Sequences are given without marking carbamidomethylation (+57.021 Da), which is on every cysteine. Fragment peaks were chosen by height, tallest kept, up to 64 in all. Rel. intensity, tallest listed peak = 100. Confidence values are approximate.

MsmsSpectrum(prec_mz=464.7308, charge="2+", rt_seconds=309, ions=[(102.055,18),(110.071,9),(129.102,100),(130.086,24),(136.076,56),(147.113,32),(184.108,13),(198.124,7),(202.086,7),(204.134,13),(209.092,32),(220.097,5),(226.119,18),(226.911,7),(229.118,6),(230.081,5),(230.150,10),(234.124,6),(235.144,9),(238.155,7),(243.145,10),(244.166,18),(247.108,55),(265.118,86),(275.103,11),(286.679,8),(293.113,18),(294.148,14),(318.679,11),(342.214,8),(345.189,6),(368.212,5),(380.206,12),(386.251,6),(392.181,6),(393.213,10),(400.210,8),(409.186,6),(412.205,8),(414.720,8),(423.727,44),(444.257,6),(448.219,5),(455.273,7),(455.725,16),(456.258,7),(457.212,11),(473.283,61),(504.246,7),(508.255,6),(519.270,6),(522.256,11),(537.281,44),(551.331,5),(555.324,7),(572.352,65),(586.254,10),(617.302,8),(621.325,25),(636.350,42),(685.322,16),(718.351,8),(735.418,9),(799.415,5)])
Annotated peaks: 147.113 (y1 +K) | 294.148 (y2 +M[+15.9949]) | 537.281 (y4 +SR) | 636.350 (y5 +V) | 318.679 (y5++) | 799.415 (y6 +Y) | 400.210 (y6++) | 293.113 (b2 +EY) | 392.181 (b3 +V) | 129.102 (y1-H2O) | 130.086 (y1-NH3) | 230.150 (y2-CH4SO) | 386.251 (y3-CH4SO) | 473.283 (y4-CH4SO) | 519.270 (y4-H2O) | 572.352 (y5-CH4SO) | 286.679 (y5-CH4SO++) | 735.418 (y6-CH4SO) | 368.212 (y6-CH4SO++) | 275.103 (b2-H2O) | 617.302 (b5-H2O) | 718.351 (b6-CH4SO) | 102.055 (a1) | 265.118 (a2) | 455.725 (precursor-H2O++) | 136.076 (imm. Y)
Suggested sequence: EYVSRM[+15.9949]K
Certainty: confident, 99%
Not ruled out: none
PTMs: oxidation on M6; Monoisotopic mass: 927.4484 Da; Mass error: -1.5 ppm; Precursor neutral mass: 927.447 Da; Peptide ends: one end was not made by the enzyme; Residues whose order the peaks leave open: S4-R5

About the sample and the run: The peptides come from proteins digested with trypsin. Note that the data were acquired on Orbitrap Exploris 480 with HCD fragmentation.